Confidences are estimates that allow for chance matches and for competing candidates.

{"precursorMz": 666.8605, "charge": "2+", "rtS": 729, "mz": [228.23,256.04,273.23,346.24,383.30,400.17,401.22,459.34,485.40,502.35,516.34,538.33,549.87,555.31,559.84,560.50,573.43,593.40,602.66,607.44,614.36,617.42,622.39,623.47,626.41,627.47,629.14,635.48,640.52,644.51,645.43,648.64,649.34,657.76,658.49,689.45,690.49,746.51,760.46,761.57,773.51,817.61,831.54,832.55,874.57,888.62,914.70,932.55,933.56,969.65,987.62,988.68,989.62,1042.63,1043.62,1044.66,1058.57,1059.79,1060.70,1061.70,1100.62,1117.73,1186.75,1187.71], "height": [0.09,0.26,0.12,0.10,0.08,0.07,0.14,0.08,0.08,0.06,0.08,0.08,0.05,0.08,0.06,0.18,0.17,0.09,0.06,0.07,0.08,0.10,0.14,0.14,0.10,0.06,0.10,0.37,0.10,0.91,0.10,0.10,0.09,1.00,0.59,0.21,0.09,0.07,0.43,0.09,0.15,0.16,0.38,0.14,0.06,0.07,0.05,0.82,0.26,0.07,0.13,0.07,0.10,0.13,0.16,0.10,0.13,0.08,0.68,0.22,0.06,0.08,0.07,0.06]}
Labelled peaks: [(273.23, "b2"), (346.24, "y3"), (383.30, "b3-H2O"), (401.22, "b3"), (459.34, "y4"), (485.40, "b4-NH3"), (502.35, "b4"), (555.31, "b5-H2O"), (560.50, "y5"), (573.43, "b5"), (626.41, "b6-H2O"), (644.51, "b6"), (645.43, "b6+i"), (657.76, "prec-H2O^2"), (689.45, "y6"), (690.49, "y6+i"), (760.46, "y7"), (761.57, "y7+i"), (773.51, "b7"), (831.54, "y8"), (832.55, "y8+i"), (874.57, "b8"), (914.70, "y9-H2O"), (932.55, "y9"), (933.56, "y9+i"), (969.65, "b9-H2O"), (987.62, "b9"), (988.68, "b9+i"), (1042.63, "y10-H2O"), (1043.62, "y10-NH3"), (1044.66, "y10-NH3+i"), (1058.57, "b10"), (1060.70, "y10"), (1061.70, "y10+i"), (1186.75, "b11"), (1187.71, "b11+i")]
Best hit: SK[+57.0215]QTAAETLAQK, tentative, 50%; [+57.0215]-SKQTAAETLAQK, speculative, 25%
Neutral mass: 1331.706 Da

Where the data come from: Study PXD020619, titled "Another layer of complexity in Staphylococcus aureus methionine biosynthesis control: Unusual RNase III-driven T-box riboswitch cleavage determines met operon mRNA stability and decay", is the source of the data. Organism of origin: Staphylococcus aureus subsp. aureus str. Newman. Experimental condition: strain: Newman; material: cells; medium: chemically defined medium without methionine; treatment: methionine addition after methionine deprivation; dose: 10 mM methionine; time: 60 min after methionine addition; method: Orbitrap Elite, label-free. Digestion was done with trypsin. These are CID spectra. Fragment m/z values are accurate only to about 0.5.